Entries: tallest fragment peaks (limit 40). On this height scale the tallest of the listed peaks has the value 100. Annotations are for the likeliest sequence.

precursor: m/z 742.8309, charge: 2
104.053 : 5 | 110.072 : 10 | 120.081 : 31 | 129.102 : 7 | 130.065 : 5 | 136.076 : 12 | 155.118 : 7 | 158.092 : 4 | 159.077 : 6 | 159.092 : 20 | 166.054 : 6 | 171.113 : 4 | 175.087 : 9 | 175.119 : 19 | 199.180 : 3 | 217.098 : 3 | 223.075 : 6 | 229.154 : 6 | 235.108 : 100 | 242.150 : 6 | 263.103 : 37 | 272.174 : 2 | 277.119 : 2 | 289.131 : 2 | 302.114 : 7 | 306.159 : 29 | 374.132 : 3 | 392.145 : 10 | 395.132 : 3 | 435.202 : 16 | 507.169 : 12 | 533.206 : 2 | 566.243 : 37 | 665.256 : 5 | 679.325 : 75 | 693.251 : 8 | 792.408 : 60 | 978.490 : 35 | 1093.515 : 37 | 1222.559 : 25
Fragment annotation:
  175.12 y1
  306.16 y2
  435.20 y3
  566.24 y4
  679.33 y5
  792.41 y6
  978.49 y7
  1093.52 y8
  1222.56 y9
  263.10 b2
  392.15 b3
  507.17 b4
  693.25 b5
  158.09 y1-NH3
  289.13 y2-NH3
  374.13 b3-H2O
  235.11 a2
  665.26 a5
  277.12 internal-FE
  302.11 internal-DW
  104.05 imm M
  120.08 imm F
  159.09 imm W
Proposed peptide: DFEDWLLMEMR
ID confidence: confident
Mods: none
Elemental formula: C66H97N15O20S2
Theoretical neutral mass: 1483.6476 Da
Mass error: -0.2 ppm
Intensity explained: 86%
Backbone bonds with an ion: 9 of 10
Neutral mass: 1483.647 Da
Order not shown by the fragments: D1-F2

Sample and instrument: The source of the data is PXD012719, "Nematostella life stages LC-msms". Sample species: Nematostella vectensis. Proteolysis: trypsin. Instrument used: Q Exactive. Multiply charged fragments may be listed at their singly charged m/z, since the data were charge-deconvoluted.